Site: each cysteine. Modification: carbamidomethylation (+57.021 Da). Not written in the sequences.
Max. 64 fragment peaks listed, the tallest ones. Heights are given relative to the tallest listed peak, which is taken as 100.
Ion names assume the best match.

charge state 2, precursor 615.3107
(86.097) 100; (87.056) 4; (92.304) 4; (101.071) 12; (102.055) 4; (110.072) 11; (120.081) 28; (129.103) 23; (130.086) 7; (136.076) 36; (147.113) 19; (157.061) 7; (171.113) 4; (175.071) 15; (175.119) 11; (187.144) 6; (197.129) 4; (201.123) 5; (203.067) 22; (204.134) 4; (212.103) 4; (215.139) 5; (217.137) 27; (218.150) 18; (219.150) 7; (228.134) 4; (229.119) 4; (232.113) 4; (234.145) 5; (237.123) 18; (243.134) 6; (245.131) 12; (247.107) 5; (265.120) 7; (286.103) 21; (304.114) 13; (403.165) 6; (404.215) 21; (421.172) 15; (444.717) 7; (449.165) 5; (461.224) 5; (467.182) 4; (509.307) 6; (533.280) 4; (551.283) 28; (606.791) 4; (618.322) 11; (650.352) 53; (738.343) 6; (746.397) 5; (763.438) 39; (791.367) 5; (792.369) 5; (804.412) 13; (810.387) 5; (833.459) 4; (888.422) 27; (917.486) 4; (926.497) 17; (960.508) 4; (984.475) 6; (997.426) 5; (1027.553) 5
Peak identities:
  147.113 y1 +K
  218.150 y2 +A
  404.215 y4 +GE
  551.283 y5 +F
  650.352 y6 +V
  763.438 y7 +I
  926.497 y8 +Y
  1027.553 y9 +T
  203.067 b2 +SD
  304.114 b3 +T
  467.182 b4 +Y
  129.103 y1-H2O
  130.086 y1-NH3
  201.123 y2-NH3
  286.103 b3-H2O
  449.165 b4-H2O
  175.071 a2
  606.791 precursor-NH3(2+)
  237.123 int TY-CO
  247.107 int TY-H2O
  265.120 int TY
  86.097 imm(L/I)
  102.055 imm(E)
  120.081 imm(F)
  136.076 imm(Y)
ID: SDTYIVFGEAK (confidence 99%)
PTMs: none
Molecular formula: C56H84N12O19
Matched intensity: 64%
Cleavages seen: 8 of 10
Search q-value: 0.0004
Taxon: Mus musculus
Observed mass: 1228.607 Da
Stretches of unproven order: S1-D2, G8-E9

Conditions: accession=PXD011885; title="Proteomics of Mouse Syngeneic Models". The biological source of the sample is Mus musculus. Recorded for this sample: strain: EMT6; tumor type: breast cancer; extract: membrane-enriched fraction. Proteolytic enzyme: trypsin. MS instrument: Q Exactive | fragmentation: HCD.